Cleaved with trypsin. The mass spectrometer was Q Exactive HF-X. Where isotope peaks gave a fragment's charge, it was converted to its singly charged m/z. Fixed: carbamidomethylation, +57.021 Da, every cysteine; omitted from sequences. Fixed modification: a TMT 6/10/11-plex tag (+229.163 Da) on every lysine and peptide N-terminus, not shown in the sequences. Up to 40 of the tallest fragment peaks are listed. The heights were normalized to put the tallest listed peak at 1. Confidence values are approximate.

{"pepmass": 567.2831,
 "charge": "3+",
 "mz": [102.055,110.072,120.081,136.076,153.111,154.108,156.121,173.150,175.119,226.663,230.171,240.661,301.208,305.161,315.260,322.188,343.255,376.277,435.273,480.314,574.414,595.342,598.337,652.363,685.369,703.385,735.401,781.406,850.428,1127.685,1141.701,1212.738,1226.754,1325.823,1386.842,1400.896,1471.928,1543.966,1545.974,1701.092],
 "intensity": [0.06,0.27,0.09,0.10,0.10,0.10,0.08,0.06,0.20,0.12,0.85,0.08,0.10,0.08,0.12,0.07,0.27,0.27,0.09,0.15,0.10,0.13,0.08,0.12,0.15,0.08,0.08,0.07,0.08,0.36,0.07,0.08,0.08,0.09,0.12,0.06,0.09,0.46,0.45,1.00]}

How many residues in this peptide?
The peptide is 12 residues long.

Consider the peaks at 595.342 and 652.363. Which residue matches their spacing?
The difference is 57.021, which corresponds to glycine (G), residue mass 57.021.

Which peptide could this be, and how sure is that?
{"IHN[+0.9840]GESM[+15.9949]SYLFR": "firm"}

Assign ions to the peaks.
m/z 230.171: whole tag
m/z 110.072: immonium H
m/z 343.255: b1
m/z 175.119: y1
m/z 480.314: b2
m/z 685.369: y5
m/z 595.342: b3
m/z 652.363: b4
m/z 315.260: a1
m/z 136.076: immonium Y
m/z 435.273: y3
m/z 120.081: immonium F
m/z 305.161: y2-NH3
m/z 240.661: b2²⁺
m/z 598.337: y4
m/z 850.428: b6-H2O
m/z 781.406: b5
m/z 322.188: y2
m/z 102.055: immonium E

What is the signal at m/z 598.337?
Identity of m/z 598.337: y4 - the last 4 residues (YLFR), charge 1+.

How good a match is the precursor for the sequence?
By calculation the m/z is 567.2819, which means an error of +2.1 ppm.

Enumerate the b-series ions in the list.
b1, b2, b3, b4 and b5.